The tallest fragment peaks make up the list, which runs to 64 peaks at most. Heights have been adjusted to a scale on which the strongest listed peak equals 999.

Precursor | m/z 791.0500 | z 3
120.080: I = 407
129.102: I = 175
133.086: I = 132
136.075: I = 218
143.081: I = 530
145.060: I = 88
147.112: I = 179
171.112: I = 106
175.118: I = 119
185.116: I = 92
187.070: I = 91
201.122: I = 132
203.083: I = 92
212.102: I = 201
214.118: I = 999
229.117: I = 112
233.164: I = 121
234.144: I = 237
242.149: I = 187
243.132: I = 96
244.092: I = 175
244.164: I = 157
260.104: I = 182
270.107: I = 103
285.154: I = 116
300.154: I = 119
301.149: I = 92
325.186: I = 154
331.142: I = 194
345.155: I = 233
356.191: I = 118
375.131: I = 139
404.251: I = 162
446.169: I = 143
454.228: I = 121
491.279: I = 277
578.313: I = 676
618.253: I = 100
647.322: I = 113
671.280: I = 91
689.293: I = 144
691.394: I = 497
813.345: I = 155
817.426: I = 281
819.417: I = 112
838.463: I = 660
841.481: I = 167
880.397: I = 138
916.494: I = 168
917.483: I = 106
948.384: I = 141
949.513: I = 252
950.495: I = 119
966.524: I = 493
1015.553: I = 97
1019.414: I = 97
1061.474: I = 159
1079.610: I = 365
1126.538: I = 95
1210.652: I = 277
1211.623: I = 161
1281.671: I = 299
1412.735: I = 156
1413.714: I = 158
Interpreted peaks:
147.112,y1 +K
234.144,y2 +S
404.251,y4 +GL
491.279,y5 +S
578.313,y6 +S
691.394,y7 +I
838.463,y8 +F
966.524,y9 +Q
1079.610,y10 +L
1210.652,y11 +M
1281.671,y12 +A
1412.735,y13 +M
143.081,b1 +(carb)-V
214.118,b2 +A
345.155,b3 +M
129.102,y1-18
813.345,b8-18
145.060,internal SG
171.112,internal GL
187.070,internal DA
201.122,internal IS
203.083,internal AM
242.149,internal LQ
244.092,internal QD
260.104,internal MQ
301.149,internal TAQ
331.142,internal AMQ
375.131,internal MQD
446.169,internal AMQD
120.080,F immonium
Likeliest peptide: (carb)-VAMQDATAQMAMLQFISSGLSK
Est. probability: 98%
Could also be: none close
Modifications: carbamylation on the N-terminus
Calculated mass: 2370.1382 Da
Mass error: -4.2 ppm
Share of listed intensity explained: 64%
Cleavages seen: 15 of 21
Source protein: Aconitate hydratase, mitochondrial (ACO2, Q99798)
Location: 96-117
Organism: Homo sapiens
Order not shown by the fragments: Q4-Q9, G19-L20

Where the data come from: Taxonomy: Homo sapiens. Conditions of this sample: run type: fraction series; strain: HEK293; material: cells; dose: 1 mg peptide; fraction: 01. Protease for the digest: trypsin. Peptide fragmentation: HCD.